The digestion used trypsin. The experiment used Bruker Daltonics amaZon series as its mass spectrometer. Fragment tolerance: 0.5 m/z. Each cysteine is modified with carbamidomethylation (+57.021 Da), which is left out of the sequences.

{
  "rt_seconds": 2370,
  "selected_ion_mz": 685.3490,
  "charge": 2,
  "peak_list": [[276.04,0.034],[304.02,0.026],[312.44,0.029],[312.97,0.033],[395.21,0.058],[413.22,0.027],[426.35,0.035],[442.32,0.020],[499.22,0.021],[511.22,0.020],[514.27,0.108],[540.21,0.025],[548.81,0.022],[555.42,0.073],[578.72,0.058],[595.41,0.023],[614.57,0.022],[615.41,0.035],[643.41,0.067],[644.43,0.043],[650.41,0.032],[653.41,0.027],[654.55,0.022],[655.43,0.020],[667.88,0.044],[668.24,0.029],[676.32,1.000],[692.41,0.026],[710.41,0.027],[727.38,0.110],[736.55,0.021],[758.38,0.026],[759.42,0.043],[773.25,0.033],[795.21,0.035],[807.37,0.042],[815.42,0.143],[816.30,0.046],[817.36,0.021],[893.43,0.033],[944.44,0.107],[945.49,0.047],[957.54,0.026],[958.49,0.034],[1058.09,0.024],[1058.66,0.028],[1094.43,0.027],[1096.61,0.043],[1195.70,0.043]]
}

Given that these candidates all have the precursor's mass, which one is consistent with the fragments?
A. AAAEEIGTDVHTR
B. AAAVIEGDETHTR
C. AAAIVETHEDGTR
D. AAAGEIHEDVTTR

Answer: B
Tally of matched b and y ions: 8 for A, 16 for B, 9 for C and 6 for D.

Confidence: 99%
Annotation:
| m/z | ion |
|---|---|
| 413.22 | y3 |
| 514.27 | y4 |
| 643.41 | y5 |
| 758.38 | y6 |
| 815.42 | y7 |
| 944.44 | y8 |
| 426.35 | b5 |
| 555.42 | b6 |
| 727.38 | b8 |
| 957.54 | b10 |
| 1094.43 | b11 |
| 1195.70 | b12 |
| 395.21 | y3-H2O |
| 676.32 | prec-H2O(2+) |
| 816.30 | y7 13C |
| 945.49 | y8 13C |